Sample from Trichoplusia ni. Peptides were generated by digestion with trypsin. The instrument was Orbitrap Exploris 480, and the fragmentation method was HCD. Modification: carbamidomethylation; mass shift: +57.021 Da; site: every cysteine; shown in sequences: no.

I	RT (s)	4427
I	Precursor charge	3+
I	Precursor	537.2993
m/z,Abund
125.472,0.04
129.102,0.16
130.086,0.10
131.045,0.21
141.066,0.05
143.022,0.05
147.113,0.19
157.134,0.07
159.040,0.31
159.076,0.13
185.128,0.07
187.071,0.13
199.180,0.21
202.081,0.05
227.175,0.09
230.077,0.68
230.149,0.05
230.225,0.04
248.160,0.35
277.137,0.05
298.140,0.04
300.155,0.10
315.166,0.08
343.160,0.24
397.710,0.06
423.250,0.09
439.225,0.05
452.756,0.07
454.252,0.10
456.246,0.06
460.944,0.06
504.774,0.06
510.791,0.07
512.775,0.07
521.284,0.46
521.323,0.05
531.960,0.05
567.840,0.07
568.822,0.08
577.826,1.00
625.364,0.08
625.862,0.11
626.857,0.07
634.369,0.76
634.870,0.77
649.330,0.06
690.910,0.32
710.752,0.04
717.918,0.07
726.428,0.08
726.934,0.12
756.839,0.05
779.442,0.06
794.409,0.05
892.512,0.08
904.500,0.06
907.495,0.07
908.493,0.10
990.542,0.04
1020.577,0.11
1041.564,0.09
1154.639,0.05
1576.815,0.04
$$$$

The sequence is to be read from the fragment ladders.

The uncharged mass of the precursor at m/z 537.2993 (3+) is 1608.876 Da.

y series, read from the C-terminus, beginning at water plus a proton (19.018):
y1 147.113: +128.095 = K
y2 248.160: +101.047 = T
y(n) 649.330: +401.170 = an open gap
y(n) 904.500: +255.170 = possibly R + V
y(n) 1041.564: +137.064 = H
y(n) 1154.639: +113.075 = L/I
Gap between the last y ion and the whole peptide (MH+): 455.24 = an open gap

Series: b; read from: N-terminus; start: a proton (1.007):
b1 159.040: +158.033 = D with the terminal +43.01
b2 230.077: +71.037 = A
b3 343.160: +113.083 = L/I
b4 456.246: +113.086 = L/I

From these steps alone: (carb)-DALLLH<gap 255.170><gap 401.170>TK. Each L may be isoleucine.

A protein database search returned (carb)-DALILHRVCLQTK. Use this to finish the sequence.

255.170 Da is RV, whose residues add up to 255.170.
401.170 Da is C(cam)LQ, whose residues add up to 401.173.
The whole peptide comes to 1608.877 Da, against 1608.876 measured.

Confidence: high, 85%
Annotated peaks: 577.826 y9^2; 634.870 y10^2 13C; 634.369 y10^2; 230.077 b2; 521.284 y8^2; 248.160 y2; 690.910 y11^2; 159.040 b1; 343.160 b3; 199.180 internal-LI-CO; 131.045 a1; 147.113 y1; 129.102 y1-H2O; 726.934 y12^2 13C; 625.862 y10-NH3^2; 130.086 y1-NH3; 423.250 y10^3; 227.175 internal-LI; 1041.564 y8; 625.364 y10-H2O^2; 315.166 a3; 726.428 y12^2; 568.822 y9-H2O^2; 157.134 internal-AL-CO; 717.918 y12-NH3^2; 185.128 internal-AL; 512.775 y8-NH3^2; 452.756 y7^2; 904.500 y7; 460.944 y11^3; 649.330 y5; 456.246 b4; 230.149 y2-H2O; 1154.639 y9; 202.081 a2